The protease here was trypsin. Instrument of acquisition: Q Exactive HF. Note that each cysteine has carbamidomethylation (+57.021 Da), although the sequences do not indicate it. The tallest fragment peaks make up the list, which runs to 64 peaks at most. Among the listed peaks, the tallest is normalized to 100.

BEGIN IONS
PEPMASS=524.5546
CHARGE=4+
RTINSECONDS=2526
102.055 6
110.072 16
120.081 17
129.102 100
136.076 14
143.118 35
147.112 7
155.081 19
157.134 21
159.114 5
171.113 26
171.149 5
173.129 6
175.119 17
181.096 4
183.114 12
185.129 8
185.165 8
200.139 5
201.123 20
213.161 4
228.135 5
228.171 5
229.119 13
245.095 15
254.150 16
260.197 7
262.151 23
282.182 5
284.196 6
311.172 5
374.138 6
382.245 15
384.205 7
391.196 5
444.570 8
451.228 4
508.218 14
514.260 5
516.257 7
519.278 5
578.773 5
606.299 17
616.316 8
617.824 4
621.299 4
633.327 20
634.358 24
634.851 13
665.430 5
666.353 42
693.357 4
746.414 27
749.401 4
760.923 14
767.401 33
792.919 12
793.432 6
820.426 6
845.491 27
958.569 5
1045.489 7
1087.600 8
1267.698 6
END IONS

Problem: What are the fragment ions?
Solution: 175.119 y1; 262.151 y2; 391.196 y3; 633.327 y5; 746.414 y6; 845.491 y7; 958.569 y8; 1087.600 y9; 617.824 y10^2; 666.353 y11^2; 444.570 y11^3; 792.919 y14^2; 171.113 b2; 284.196 b3; 665.430 b7; 1267.698 y11-CH4SO; 760.923 y14-CH4SO^2; 143.118 a2; 254.150 int. PGV; 374.138 int. PM[Oxidation]E; 382.245 int. VKPG; 102.055 imm. E

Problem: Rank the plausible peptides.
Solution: {"VAIVKPGVPM[Oxidation]EIVLNKESR": "99%"}

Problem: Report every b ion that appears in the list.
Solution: b2, b3 and b7.